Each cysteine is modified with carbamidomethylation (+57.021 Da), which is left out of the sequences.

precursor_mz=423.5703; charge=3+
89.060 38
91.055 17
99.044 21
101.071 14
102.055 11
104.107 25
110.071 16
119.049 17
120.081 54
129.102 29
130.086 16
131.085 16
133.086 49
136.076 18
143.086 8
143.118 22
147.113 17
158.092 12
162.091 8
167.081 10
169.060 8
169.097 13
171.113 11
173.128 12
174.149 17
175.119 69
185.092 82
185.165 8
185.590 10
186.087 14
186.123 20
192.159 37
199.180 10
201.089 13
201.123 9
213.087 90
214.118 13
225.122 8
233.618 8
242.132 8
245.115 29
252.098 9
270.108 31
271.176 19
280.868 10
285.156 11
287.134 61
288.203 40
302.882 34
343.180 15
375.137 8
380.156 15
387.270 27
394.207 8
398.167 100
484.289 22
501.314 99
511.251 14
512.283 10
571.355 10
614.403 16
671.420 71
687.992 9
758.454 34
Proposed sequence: (+26)-DAGQISGLNVLR
Est. probability: 80%
Assigned peaks:
89.060 38 ?
91.055 17 ?
99.044 21 ?
101.071 14 imm. Q
102.055 11 ?
104.107 25 ?
110.071 16 ?
119.049 17 ?
120.081 54 ?
129.102 29 ?
130.086 16 ?
131.085 16 ?
133.086 49 ?
136.076 18 ?
143.086 8 ?
143.118 22 internal GL-28
147.113 17 ?
158.092 12 y1-17
162.091 8 ?
167.081 10 ?
169.060 8 ?
169.097 13 ?
171.113 11 internal GL
173.128 12 internal IS-28
174.149 17 ?
175.119 69 y1
185.092 82 a2
185.165 8 ?
185.590 10 ?
186.087 14 internal GQ
186.123 20 internal NV-28
192.159 37 ?
199.180 10 ?
201.089 13 ?
201.123 9 internal IS
213.087 90 b2
214.118 13 internal NV
225.122 8 ?
233.618 8 ?
242.132 8 ?
245.115 29 ?
252.098 9 b3-18
270.108 31 b3
271.176 19 y2-17
280.868 10 ?
285.156 11 internal GLN
287.134 61 ?
288.203 40 y2
302.882 34 ?
343.180 15 ?
375.137 8 ?
380.156 15 b4-18
387.270 27 y3
394.207 8 ?
398.167 100 b4
484.289 22 y4-17
501.314 99 y4
511.251 14 b5
512.283 10 ?
571.355 10 ?
614.403 16 y5
671.420 71 y6
687.992 9 ?
758.454 34 y7

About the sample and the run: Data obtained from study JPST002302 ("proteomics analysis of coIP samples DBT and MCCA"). Sample source (organism): Mus musculus. Sample conditions: genotype: wild type; treatment: IgG control pull-down. Proteolytic enzyme: trypsin. Spectra from Q Exactive, fragmentation method HCD.